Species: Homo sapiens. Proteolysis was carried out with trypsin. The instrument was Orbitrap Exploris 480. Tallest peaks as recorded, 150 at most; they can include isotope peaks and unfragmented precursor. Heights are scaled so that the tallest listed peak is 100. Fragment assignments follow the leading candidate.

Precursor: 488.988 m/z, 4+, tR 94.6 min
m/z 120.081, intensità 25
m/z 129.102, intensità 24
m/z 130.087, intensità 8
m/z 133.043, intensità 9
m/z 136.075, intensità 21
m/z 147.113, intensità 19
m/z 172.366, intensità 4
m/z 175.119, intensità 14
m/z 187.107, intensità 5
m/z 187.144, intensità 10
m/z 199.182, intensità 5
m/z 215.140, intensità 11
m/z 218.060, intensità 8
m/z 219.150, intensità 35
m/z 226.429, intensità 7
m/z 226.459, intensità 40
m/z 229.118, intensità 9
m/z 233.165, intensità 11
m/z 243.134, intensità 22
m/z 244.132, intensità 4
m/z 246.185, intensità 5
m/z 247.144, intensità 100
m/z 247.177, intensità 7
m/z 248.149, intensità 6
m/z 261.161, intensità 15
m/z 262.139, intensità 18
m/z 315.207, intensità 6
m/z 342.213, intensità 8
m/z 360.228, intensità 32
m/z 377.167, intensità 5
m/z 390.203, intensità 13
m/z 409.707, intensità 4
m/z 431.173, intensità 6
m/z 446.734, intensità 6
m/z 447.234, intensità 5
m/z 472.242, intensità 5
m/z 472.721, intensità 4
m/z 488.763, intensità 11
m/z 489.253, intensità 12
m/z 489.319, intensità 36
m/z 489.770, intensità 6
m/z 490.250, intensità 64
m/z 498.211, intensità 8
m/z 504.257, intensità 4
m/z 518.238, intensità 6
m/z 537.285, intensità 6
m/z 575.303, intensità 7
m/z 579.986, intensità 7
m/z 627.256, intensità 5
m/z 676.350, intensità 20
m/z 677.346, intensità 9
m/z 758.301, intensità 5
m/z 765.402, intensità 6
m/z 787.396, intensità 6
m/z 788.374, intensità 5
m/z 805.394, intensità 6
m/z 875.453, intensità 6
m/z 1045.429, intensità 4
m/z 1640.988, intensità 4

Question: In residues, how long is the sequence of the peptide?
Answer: Residue count: 17.

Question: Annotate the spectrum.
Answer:
- y1 +K, 147.113
- y2 +V, 246.185
- y5 +AEE, 575.303
- y6 +T, 676.350
- y7 +E, 805.394
- b2(2+) +KK, 129.102
- b3(3+) +M, 130.087
- b7(2+), 409.707
- b9(2+) +GC(cam), 518.238
- y7-17, 788.374
- imm. C(cam), 133.043

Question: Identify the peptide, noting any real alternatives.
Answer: KKMEDSVGC(cam)LETAEEVK
Chance of being right: 99%
Next best: -